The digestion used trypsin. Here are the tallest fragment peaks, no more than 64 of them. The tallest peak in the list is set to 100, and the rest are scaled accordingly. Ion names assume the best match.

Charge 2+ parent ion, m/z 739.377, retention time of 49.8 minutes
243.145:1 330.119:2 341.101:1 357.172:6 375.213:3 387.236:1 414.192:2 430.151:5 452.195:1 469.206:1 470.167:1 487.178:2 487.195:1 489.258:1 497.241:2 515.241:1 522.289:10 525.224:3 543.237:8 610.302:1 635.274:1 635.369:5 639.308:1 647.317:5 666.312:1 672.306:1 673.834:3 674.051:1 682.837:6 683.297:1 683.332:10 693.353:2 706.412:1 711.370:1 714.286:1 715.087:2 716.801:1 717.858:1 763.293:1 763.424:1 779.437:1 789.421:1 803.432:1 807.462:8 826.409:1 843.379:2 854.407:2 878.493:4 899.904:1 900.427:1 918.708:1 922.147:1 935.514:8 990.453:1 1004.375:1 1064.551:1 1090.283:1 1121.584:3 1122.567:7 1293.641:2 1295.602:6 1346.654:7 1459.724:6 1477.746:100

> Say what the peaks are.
{"522.289": "y4+", "635.369": "y5+", "706.412": "y6+", "807.462": "y7+", "878.493": "y8+", "935.514": "y9+", "1064.551": "y10+", "1121.584": "y11+", "1293.641": "y13+", "647.317": "y13++", "682.837": "y14++", "357.172": "b4+", "414.192": "b5+", "543.237": "b6+", "843.379": "b10+", "610.302": "y12-NH3++", "1346.654": "y14-H2O+", "673.834": "y14-H2O++", "525.224": "b6-H2O+", "515.241": "a6+", "1477.746": "precursor+"}

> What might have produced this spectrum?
{"IAGDGEGATALFEVK": "99%"}

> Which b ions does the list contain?
b4, b5, b6 and b10.

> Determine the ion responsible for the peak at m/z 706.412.
m/z 706.412 is identified as y6+, representing the last 6 residues (ALFEVK), charge 1+.

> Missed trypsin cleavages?
The peptide contains none.

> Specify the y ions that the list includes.
y4, y5, y6, y7, y8, y9, y10, y11, y13 and y14.